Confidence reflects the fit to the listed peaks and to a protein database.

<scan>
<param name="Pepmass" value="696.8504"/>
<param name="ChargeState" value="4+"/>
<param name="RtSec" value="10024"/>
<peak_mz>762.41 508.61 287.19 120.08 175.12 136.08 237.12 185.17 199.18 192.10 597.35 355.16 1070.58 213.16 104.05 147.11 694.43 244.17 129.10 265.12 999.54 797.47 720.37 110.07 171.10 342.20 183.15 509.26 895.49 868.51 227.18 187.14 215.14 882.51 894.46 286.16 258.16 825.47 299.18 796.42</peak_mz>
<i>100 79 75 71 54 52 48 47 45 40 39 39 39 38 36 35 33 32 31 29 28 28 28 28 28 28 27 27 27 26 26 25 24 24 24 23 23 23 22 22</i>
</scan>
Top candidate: (+42.01)-TAGHAC(+57.02)TKKYTPEQVAMATVTALHR
Confidence in the match: probable
Mods: acetylation on the N-terminus and carbamidomethylation on C6; Matched intensity: 40%; Species: Homo sapiens; Neutral mass: 2783.372 Da
Matched peaks:
- y14++, 762.41
- y14+++, 508.61
- y1, 175.12
- immonium Y, 136.08
- y5, 597.35
- internal-PEQ, 355.16
- y10, 1070.58
- immonium M, 104.05
- y9, 999.54
- y7, 797.47
- immonium H, 110.07
- y8, 868.51
- y16++, 894.46
- y5++, 299.18

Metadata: Organism of origin: Homo sapiens. Conditions of this sample: method: Q Exactive, LC-MS/MS. Fragmentation method: HCD.